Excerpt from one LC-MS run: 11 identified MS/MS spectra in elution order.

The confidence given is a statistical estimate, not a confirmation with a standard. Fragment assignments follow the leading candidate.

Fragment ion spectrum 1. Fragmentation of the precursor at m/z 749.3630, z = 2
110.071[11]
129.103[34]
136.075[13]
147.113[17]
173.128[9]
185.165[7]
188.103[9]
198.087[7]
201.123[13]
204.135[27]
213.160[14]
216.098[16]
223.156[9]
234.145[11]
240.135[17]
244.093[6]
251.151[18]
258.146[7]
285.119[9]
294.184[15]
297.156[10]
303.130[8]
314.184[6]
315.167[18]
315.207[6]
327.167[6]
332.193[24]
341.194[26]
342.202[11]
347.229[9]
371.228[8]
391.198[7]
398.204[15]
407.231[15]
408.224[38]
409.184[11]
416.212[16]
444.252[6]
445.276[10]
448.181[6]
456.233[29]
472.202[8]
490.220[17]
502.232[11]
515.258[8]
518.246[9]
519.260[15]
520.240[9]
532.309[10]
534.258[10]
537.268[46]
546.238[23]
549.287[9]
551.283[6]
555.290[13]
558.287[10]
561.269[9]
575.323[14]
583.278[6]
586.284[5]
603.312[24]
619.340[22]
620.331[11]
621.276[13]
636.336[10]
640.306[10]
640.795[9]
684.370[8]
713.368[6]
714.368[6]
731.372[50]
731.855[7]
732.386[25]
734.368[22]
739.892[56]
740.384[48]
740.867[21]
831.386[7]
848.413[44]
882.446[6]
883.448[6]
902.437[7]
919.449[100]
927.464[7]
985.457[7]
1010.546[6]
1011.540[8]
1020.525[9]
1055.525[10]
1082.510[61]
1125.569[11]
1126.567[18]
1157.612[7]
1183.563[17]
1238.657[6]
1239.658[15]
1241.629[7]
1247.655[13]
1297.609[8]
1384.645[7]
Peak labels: 147.113: y1, 204.135: y2, 332.193: y3, 445.276: y4, 532.309: y5, 619.340: y6, 734.368: y7, 848.413: y8, 919.449: y9, 1082.510: y10, 1183.563: y11, 1297.609: y12, 1384.645: y13, 201.123: b2, 315.167: b3, 416.212: b4, 129.103: y1-H2O, 314.184: y3-H2O, 831.386: y8-NH3, 583.278: y11-H2O^2, 640.306: y12-H2O^2, 640.795: y12-NH3^2, 297.156: b3-H2O, 398.204: b4-H2O, 561.269: b5-H2O, 173.128: a2, 285.119: internal SNT-H2O, 303.130: internal SNT, 136.075: Imm-Y
Best hit: LSNTYANDSSIQGK (99%)
Bond coverage: 13 of 13
Protein: Sodium:dicarboxylate symporter (Celly_2824, F0RBJ1)
Observed mass: 1496.711 Da

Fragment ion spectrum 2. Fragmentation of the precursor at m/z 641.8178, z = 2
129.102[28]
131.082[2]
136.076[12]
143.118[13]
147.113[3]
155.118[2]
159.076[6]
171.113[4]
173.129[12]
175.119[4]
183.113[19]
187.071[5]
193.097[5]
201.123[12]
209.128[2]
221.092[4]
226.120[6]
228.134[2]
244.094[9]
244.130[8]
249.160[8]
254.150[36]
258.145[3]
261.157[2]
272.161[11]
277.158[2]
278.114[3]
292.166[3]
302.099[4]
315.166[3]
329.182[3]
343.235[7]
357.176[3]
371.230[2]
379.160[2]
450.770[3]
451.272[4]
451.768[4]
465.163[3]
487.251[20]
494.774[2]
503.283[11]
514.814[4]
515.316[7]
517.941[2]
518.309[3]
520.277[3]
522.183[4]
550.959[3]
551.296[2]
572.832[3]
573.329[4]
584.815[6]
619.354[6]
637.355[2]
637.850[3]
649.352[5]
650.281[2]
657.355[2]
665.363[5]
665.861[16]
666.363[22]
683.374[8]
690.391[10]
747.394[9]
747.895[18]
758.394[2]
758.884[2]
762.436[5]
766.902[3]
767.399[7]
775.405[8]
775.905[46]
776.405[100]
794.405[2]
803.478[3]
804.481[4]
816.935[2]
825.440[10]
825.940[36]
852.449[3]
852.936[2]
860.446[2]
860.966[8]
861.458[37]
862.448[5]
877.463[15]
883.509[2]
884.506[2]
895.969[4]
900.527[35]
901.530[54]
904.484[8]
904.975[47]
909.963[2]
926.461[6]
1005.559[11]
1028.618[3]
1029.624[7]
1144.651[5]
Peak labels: 147.113: y1, 261.157: y2, 487.251: y4, 683.374: y6, 926.461: y8, 520.277: y9^2, 187.071: b2, 244.094: b3, 357.176: b4, 129.102: y1-H2O, 244.130: y2-NH3, 665.363: y6-H2O, 794.405: y7-NH3, 159.076: a2, 329.182: a4
Best hit: DAGIDQPVPENK (90%)
Bond coverage: 7 of 11
Protein: Conserved repeat domain protein (Celly_3091, F0RDG6)
Observed mass: 1281.621 Da
Looks chimeric with: LSAVGYGEDKPIATNKTR [z=3] - 175.119: y1, 201.123: b2, 272.161: b3, 371.230: b4, 518.309: y4, 619.354: y5, 690.391: y6, 803.478: y7, 900.527: y8, 1028.618: y9

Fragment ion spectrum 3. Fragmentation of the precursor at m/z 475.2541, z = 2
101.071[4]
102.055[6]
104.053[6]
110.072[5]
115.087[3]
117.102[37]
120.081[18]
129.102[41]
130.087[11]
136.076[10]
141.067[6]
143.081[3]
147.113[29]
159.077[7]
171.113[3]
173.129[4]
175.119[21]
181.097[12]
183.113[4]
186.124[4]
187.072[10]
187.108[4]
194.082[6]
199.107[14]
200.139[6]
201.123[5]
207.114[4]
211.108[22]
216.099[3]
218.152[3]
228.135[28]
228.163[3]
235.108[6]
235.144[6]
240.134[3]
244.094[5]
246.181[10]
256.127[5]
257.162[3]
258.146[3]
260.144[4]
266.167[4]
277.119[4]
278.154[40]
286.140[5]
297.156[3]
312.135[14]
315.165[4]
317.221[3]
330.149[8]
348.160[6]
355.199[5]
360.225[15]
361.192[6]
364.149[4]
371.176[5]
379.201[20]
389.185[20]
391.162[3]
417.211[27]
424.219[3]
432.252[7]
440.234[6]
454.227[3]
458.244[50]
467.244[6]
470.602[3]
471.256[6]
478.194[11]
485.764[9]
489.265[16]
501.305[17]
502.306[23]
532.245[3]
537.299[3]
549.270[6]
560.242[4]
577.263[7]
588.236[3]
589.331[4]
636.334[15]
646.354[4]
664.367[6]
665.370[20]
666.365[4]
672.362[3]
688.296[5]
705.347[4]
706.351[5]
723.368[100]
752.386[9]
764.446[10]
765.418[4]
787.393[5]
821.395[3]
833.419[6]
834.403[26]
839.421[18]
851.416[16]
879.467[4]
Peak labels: 147.113: y1, 246.181: y2, 317.221: y3, 501.305: y5, 664.367: y6, 187.072: b2, 286.140: b3, 129.102: y1-H2O, 130.087: y1-NH3, 646.354: y6-H2O, 159.077: a2, 258.146: a3, 136.076: Imm-Y
Best hit: ADVYPSAVK (90%)
Bond coverage: 6 of 8
Protein: Histidine--tRNA ligase (hisS, F0RHN2)
Observed mass: 948.494 Da
Looks chimeric with: VQSFENVK [z=2] - 228.135: b2, 315.165: b3, 360.225: y3, 489.265: y4, 636.334: y5, 723.368: y6

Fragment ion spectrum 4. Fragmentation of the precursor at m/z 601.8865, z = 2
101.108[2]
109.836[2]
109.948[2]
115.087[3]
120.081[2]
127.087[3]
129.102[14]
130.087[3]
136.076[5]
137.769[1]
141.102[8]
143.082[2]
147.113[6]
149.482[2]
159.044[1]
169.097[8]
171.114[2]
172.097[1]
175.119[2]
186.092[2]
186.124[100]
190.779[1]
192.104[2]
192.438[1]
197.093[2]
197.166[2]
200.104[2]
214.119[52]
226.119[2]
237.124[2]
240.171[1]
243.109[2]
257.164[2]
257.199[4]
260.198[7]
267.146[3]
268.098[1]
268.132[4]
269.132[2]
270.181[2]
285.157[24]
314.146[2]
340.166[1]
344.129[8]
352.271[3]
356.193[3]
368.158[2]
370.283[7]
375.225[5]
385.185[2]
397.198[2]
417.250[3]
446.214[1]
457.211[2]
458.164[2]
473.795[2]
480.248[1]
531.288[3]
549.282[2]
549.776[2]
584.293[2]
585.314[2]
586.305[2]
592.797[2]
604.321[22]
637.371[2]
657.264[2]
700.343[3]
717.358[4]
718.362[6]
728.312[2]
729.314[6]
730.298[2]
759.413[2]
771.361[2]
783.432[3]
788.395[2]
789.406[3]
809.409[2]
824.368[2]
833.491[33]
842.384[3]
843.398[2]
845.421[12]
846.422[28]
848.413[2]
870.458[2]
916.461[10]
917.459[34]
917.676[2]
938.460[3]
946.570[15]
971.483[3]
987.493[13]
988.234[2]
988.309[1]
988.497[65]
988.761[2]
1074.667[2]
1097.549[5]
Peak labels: 175.119: y1, 637.371: y5, 833.491: y7, 417.250: y7^2, 946.570: y8, 473.795: y8^2, 1074.667: y9, 257.199: b2, 370.283: b3, 240.171: b2-NH3, 352.271: b3-H2O, 101.108: a1, 120.081: Imm-F
Best hit: KKLPVTTLFR (90%)
Bond coverage: 5 of 9
Protein: DNA-directed RNA polymerase subunit beta (rpoB, F0RA30)
Observed mass: 1201.758 Da

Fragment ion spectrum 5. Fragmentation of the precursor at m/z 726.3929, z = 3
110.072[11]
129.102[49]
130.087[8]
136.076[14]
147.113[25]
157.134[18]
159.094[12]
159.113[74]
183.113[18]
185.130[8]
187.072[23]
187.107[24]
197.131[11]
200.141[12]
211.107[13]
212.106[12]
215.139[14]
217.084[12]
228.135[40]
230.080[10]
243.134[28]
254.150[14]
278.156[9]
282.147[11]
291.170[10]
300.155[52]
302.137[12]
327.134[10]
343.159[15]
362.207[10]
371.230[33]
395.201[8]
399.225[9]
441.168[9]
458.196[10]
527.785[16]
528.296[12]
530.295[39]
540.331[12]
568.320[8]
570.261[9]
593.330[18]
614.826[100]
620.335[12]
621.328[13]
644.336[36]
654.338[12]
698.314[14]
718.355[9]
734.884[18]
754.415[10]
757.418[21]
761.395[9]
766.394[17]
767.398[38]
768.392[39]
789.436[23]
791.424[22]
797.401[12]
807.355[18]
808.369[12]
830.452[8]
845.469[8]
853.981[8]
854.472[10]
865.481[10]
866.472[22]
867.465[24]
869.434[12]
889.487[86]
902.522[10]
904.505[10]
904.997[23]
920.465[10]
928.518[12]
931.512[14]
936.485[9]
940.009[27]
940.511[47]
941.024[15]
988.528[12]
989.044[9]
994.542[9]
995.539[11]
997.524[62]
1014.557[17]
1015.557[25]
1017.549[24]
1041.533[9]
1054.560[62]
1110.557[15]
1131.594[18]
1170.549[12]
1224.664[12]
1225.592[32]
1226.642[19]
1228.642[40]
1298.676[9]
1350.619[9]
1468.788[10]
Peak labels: 147.113: y1, 291.170: y3, 362.207: y4, 530.295: y6, 644.336: y7, 757.418: y8, 1014.557: y11, 187.072: b2, 300.155: b3, 654.338: b14^2, 129.102: y1-H2O, 130.087: y1-NH3, 997.524: y11-NH3, 1015.557: y22-H2O^2, 282.147: b3-H2O, 110.072: Imm-H
Best hit: EGIATSIGHSPISGLINPAAGSK (90%)
Bond coverage: 10 of 22
Protein: Phosphoribosylformylglycinamidine synthase (purL, F0RIM6)
Observed mass: 2176.157 Da

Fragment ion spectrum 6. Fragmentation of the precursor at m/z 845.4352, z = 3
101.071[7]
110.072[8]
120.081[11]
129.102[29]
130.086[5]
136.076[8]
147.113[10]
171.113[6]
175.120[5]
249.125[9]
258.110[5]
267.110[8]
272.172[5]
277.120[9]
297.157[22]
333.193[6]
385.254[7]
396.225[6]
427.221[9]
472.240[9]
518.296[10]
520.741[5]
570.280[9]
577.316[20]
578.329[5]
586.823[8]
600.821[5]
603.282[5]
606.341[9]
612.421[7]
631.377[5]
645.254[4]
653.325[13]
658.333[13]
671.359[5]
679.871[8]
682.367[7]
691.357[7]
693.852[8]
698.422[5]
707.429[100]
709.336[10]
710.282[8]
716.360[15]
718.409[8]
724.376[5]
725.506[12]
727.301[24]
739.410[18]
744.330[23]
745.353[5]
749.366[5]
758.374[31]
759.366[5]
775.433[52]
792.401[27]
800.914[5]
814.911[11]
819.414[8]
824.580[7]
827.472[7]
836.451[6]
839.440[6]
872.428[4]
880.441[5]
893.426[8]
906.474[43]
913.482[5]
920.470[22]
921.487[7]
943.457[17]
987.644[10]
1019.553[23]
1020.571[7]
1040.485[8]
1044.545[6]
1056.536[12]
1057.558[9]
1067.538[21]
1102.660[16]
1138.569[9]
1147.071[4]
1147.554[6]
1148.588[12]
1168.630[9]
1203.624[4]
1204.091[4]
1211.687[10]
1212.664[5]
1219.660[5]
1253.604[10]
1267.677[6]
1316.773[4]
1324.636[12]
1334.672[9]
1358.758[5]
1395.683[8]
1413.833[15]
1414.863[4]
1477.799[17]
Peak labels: 147.113: y1, 518.296: y5, 631.377: y6, 718.409: y7, 775.433: y8, 906.474: y9, 1019.553: y10, 1148.588: y11, 1334.672: y13, 1147.071: y22^2, 472.240: b4, 603.282: b5, 716.360: b6, 1044.545: b9, 600.821: b11^2, 658.333: b12^2, 693.852: b13^2, 758.374: b14^2, 814.911: b15^2, 880.441: b16^2, 129.102: y1-H2O, 130.086: y1-NH3, 749.366: b14-H2O^2, 943.457: b18-H2O^2, 839.440: precursor-H2O^3, 258.110: internal EAG
Best hit: KLDDMLKEAGVDAELMGSLGNSIK (99%)
Bond coverage: 15 of 23
Protein: Gliding motility-associated protein GldL (Celly_0758, F0RCB3)
Observed mass: 2533.284 Da

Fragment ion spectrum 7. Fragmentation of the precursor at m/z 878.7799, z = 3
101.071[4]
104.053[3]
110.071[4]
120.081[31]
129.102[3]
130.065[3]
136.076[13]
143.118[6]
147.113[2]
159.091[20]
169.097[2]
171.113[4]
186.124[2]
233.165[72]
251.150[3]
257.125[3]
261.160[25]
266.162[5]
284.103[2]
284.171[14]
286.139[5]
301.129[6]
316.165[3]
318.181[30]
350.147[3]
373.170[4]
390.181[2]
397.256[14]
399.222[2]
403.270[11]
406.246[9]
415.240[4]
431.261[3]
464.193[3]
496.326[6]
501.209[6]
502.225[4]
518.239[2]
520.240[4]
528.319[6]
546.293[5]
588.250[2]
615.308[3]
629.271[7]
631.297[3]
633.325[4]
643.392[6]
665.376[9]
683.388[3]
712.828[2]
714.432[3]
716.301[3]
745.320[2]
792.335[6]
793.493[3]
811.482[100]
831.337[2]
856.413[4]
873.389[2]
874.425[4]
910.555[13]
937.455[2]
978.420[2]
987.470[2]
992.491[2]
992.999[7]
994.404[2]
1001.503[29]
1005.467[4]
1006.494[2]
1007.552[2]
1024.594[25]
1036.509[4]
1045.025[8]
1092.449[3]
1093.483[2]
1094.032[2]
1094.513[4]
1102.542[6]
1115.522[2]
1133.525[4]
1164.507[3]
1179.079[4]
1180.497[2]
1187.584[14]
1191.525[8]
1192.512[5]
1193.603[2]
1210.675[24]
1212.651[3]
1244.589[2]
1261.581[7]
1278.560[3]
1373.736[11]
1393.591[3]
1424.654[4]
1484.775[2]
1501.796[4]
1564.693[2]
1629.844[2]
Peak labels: 147.113: y1, 284.171: y2, 397.256: y3, 496.326: y4, 643.392: y5, 714.432: y6, 811.482: y7, 406.246: y7^2, 910.555: y8, 1024.594: y9, 1210.675: y10, 1373.736: y11, 1501.796: y12, 1629.844: y13, 1001.503: y17^2, 1045.025: y18^2, 1102.542: y19^2, 1187.584: y21^2, 261.160: b2, 318.181: b3, 431.261: b4, 546.293: b5, 633.325: b6, 874.425: b9, 1005.467: b10, 1133.525: b11, 1261.581: b12, 1424.654: b13, 129.102: y1-H2O, 266.162: y2-H2O, 1484.775: y12-NH3, 992.491: y17-H2O^2, 992.999: y17-NH3^2, 1036.509: y18-NH3^2, 1094.032: y19-NH3^2, 1179.079: y21-NH3^2, 615.308: b6-H2O, 856.413: b9-H2O, 987.470: b10-H2O, 1115.522: b11-H2O, 233.165: a2, 403.270: a4, 143.118: internal IG-CO, 169.097: internal PA, 171.113: internal IG, 251.150: internal LH, 257.125: internal QQ, 286.139: internal GID, 301.129: internal WN, 316.165: internal PAF, 373.170: internal GIDS, 399.222: internal IGID, 464.193: internal YWN, 501.209: internal PGSMQ, 528.319: internal PAFVL, 629.271: internal PGSMQQ, 665.376: internal PAFVLH, 101.071: Imm-Q, 104.053: Imm-M, 110.071: Imm-H, 120.081: Imm-F, 136.076: Imm-Y, 159.091: Imm-W
Best hit: FIGIDSPGSMQQYWNVPAFVLHK (99%)
Bond coverage: 19 of 22
Protein: L-threonine 3-dehydrogenase (Celly_0408, F0RIB7)
Observed mass: 2633.318 Da

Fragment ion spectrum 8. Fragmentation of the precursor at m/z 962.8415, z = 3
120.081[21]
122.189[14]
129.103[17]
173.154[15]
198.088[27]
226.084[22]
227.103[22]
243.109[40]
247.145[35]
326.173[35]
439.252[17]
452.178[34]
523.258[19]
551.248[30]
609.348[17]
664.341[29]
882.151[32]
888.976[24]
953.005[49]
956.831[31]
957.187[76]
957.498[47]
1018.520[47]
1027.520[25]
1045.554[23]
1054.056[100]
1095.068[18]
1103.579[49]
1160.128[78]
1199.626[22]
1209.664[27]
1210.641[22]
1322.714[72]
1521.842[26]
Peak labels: 888.976: y16^2, 953.005: y18^2, 1018.520: y19^2, 1054.056: y20^2, 1103.579: y21^2, 1160.128: y22^2, 1209.664: y23^2, 1322.714: y25^2, 243.109: b2, 129.103: y1-H2O, 1095.068: y21-NH3^2, 226.084: b2-NH3, 452.178: b4-NH3, 551.248: b5-NH3, 664.341: b6-NH3, 956.831: precursor-H2O^3, 227.103: internal PE, 326.173: internal PEV, 439.252: internal PEVL, 120.081: Imm-F
Best hit: QNPEVLVAMGAGDIGQEIDKIKNAFTK (90%)
Bond coverage: 8 of 26
Protein: UDP-N-acetylmuramate--L-alanine ligase (murC, F0RDT4)
Observed mass: 2885.503 Da

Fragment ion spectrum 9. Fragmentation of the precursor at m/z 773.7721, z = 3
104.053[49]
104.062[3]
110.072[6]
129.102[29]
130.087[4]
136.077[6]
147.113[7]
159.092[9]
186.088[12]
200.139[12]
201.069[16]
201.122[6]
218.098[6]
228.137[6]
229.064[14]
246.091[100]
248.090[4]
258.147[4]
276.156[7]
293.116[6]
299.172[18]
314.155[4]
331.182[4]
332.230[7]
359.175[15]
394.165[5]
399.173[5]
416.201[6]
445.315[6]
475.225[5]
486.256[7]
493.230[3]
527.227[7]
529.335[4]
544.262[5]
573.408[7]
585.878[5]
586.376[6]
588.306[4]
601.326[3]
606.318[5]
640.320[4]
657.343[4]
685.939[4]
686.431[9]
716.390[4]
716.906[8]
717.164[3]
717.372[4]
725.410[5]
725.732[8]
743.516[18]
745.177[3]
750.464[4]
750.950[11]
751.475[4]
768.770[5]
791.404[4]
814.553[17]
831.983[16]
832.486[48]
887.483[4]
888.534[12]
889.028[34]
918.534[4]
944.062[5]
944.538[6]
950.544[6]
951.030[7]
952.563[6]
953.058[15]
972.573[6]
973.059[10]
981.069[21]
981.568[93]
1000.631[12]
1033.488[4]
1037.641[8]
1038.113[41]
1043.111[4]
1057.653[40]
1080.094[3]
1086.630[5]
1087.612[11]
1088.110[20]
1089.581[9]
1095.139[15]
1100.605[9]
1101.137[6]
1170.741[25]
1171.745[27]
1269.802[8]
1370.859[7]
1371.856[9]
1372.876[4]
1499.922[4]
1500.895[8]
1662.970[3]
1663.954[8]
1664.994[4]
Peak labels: 147.113: y1, 332.230: y3, 445.315: y4, 573.408: y5, 743.516: y7, 814.553: y8, 1000.631: y9, 1057.653: y10, 529.335: y10^2, 1170.741: y11, 585.878: y11^2, 1269.802: y12, 1370.859: y13, 685.939: y13^2, 1499.922: y14, 750.464: y14^2, 1662.970: y15, 831.983: y15^2, 888.534: y16^2, 952.563: y17^2, 981.069: y18^2, 246.091: b2, 359.175: b3, 416.201: b4, 544.262: b5, 657.343: b6, 129.102: y1-H2O, 130.087: y1-NH3, 229.064: b2-NH3, 399.173: b4-NH3, 527.227: b5-NH3, 640.320: b6-NH3, 218.098: a2, 331.182: a3, 186.088: internal GQ, 200.139: internal NI-CO, 201.122: internal TV, 228.137: internal NI, 293.116: internal YE, 299.172: internal IGQ, 394.165: internal YET, 493.230: internal YETV, 104.053: Imm-M, 136.077: Imm-Y, 159.092: Imm-W, 586.376: y11^2 13C, 1171.745: y11 13C, 1371.856: y13 13C
Best hit: MNIGQIYETVLGWAGLKLGKK (99%)
Bond coverage: 17 of 20
Protein: DNA-directed RNA polymerase subunit beta (rpoB, F0RA30)
Observed mass: 2318.294 Da

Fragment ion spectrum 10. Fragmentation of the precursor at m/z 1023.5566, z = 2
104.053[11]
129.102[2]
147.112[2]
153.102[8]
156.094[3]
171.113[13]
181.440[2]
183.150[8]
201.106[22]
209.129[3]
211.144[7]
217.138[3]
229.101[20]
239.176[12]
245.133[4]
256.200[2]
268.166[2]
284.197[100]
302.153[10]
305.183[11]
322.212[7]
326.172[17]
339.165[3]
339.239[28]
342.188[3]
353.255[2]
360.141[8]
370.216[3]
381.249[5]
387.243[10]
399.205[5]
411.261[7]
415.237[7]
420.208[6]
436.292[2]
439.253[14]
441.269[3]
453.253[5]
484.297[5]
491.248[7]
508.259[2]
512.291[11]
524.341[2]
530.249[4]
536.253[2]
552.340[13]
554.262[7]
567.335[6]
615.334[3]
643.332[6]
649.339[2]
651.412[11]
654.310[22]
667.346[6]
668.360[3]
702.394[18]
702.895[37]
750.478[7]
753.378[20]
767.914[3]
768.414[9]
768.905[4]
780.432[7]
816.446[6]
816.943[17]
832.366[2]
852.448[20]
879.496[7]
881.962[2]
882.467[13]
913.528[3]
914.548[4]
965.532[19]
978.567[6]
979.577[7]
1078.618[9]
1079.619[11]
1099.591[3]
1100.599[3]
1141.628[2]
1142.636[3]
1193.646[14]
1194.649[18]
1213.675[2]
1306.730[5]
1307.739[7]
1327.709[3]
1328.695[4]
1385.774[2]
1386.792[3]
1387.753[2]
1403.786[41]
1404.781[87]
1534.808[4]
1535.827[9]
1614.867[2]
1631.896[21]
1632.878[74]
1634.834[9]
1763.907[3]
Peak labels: 147.112: y1, 305.183: y3, 420.208: y4, 491.248: y5, 654.310: y6, 753.378: y7, 852.448: y8, 965.532: y9, 1078.618: y10, 1193.646: y11, 1306.730: y12, 1403.786: y13, 702.394: y13^2, 1534.808: y14, 767.914: y14^2, 816.446: y15^2, 881.962: y16^2, 171.113: b2, 284.197: b3, 415.237: b4, 512.291: b5, 643.332: b6, 129.102: y1-H2O, 1385.774: y13-H2O, 153.102: b2-H2O, 256.200: a3, 387.243: a4, 484.297: a5, 615.334: a6, 302.153: internal GLM, 326.172: internal PLD, 342.188: internal LMP, 360.141: internal MPM, 399.205: internal GLMP, 439.253: internal PLDI, 441.269: internal DILV, 552.340: internal PLDIL, 554.262: internal PMPLD, 651.412: internal PLDILV, 667.346: internal PMPLDI, 104.053: Imm-M, 1079.619: y10 13C, 1194.649: y11 13C, 1307.739: y12 13C
Best hit: IGLMPMPLDILVVYADGTK (99%)
Bond coverage: 16 of 18
Protein: Peptidase M1 membrane alanine aminopeptidase (Celly_1304, F0RH91)
Observed mass: 2045.099 Da

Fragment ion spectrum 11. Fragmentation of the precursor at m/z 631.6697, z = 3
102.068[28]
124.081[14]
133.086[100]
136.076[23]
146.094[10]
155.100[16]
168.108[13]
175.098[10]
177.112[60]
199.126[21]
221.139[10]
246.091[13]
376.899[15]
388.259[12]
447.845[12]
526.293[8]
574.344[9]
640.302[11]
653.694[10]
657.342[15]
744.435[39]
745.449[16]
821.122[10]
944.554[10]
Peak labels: 388.259: y4, 574.344: y5, 744.435: y7, 944.554: y9, 246.091: b2, 657.342: b6, 640.302: b6-NH3, 136.076: Imm-Y
Best hit: MNIGQIYETVLGWAGLK (90%)
Bond coverage: 6 of 16
Protein: DNA-directed RNA polymerase subunit beta (rpoB, F0RA30)
Observed mass: 1891.987 Da

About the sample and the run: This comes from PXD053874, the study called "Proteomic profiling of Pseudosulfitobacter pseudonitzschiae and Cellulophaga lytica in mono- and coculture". The study's record names Cellulophaga lytica and Pseudosulfitobacter pseudonitzschiae. Proteolysis: trypsin. Instrument: Orbitrap Exploris 480 (fragmentation by HCD).